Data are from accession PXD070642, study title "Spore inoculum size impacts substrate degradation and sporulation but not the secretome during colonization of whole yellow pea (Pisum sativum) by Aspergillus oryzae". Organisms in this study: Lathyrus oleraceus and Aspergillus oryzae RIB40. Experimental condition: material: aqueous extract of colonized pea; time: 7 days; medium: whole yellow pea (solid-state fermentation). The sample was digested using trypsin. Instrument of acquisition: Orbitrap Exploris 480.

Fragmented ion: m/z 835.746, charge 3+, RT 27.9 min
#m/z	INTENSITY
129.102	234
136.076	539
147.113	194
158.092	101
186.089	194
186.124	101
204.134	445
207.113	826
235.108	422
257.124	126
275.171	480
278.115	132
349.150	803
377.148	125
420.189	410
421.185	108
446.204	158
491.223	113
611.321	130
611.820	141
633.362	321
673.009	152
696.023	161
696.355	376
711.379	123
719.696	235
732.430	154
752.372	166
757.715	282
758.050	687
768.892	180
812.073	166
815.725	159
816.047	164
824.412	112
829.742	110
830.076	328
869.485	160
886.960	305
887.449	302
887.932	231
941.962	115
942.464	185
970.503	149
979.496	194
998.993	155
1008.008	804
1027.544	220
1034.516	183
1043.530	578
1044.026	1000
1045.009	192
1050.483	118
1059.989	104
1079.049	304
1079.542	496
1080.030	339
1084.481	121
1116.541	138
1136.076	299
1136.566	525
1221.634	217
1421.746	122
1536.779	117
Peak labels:
- 129.102: y1-H2O
- 136.076: Imm-Y
- 147.113: y1
- 158.092: internal NA-CO
- 186.089: internal NA
- 186.124: y2-H2O
- 204.134: y2
- 207.113: a2
- 235.108: b2
- 257.124: internal NAA
- 275.171: y3
- 278.115: internal YN
- 349.150: b3
- 420.189: b4
- 491.223: b5
- 611.321: y13²⁺
- 611.820: y13²⁺ M+1
- 633.362: y7
- 711.379: y15²⁺
- 719.696: y23³⁺
- 732.430: y8
- 757.715: y24³⁺
- 758.050: y24³⁺ M+1
- 768.892: y16²⁺
- 812.073: y25³⁺
- 829.742: parent-H2O³⁺
- 830.076: parent-NH3³⁺
- 869.485: y9
- 886.960: y18²⁺
- 942.464: y19-NH3²⁺
- 970.503: y20-H2O²⁺
- 979.496: y20²⁺
- 998.993: y21-H2O²⁺
- 1008.008: y21²⁺
- 1027.544: y11
- 1034.516: y22-H2O²⁺
- 1043.530: y22²⁺
- 1044.026: y22²⁺ M+1
- 1050.483: b22-H2O²⁺
- 1079.049: y23²⁺
- 1079.542: y23²⁺ M+1
- 1084.481: b11
- 1136.076: y24²⁺
- 1221.634: y13
- 1421.746: y15
- 1536.779: y16
Candidate peptides: {"AYNAAGGQHVDSIGHGTHVSGTIAGK": "99%"}
Elemental formula: C106H165N35O36
Intensity explained: 79%
Protein: Alkaline protease 1 (alp1, P12547)
Location: 179-204